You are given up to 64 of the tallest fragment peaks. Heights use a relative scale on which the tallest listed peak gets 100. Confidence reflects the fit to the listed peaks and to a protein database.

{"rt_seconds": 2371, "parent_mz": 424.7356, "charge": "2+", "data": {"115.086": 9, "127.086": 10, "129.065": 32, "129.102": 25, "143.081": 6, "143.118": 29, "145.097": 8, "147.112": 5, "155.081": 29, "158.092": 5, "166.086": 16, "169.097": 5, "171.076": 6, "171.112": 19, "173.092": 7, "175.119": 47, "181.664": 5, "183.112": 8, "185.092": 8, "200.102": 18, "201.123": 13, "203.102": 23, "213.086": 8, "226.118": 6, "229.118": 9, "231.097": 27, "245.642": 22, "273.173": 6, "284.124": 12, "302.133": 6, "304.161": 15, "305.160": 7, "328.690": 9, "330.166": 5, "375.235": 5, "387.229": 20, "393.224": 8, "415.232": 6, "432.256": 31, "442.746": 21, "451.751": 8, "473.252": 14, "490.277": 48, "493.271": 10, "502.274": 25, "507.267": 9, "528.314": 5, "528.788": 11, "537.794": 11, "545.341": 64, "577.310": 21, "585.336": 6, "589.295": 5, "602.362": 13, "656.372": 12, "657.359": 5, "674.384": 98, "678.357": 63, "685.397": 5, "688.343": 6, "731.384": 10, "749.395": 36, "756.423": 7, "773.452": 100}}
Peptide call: VATSPAFR
Confidence: 99%
Could also be: -
PTMs: none | Molecular formula: C38H61N11O11 | Share of listed intensity explained: 29% | Bond coverage: 6 of 7 | Source protein: Abasic site processing protein (Rv3226c, O05872) | Residues: 95-102 | Species: Mycobacterium tuberculosis | Measured neutral mass: 847.457 Da | Stretches of unproven order: A6-F7
Assignments:
| m/z | ion |
|---|---|
| 678.357 | y(6) |
| 490.277 | y(4) |
| 175.119 | y(1) |
| 749.395 | y(7) |
| 143.118 | a(2) |
| 245.642 | y(4)²⁺ |
| 577.310 | y(5) |
| 171.112 | b(2) |
| 473.252 | y(4)-NH3 |
| 731.384 | y(7)-H2O |
| 393.224 | y(3) |
| 305.160 | y(2)-NH3 |
| 158.092 | y(1)-NH3 |
Probable co-eluting peptide: AGAATEVELKER, charge 3, m/z 425.23; its peaks: b(2) 129.065, b(3) 200.102, y(2) 304.161, y(3) 432.256, y(4) 545.341, y(5) 674.384, y(6) 773.452

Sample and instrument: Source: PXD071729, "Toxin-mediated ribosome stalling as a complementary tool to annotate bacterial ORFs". The sample comes from Mycobacterium tuberculosis H37Rv. Cleaved with trypsin. The instrument used was Orbitrap Eclipse.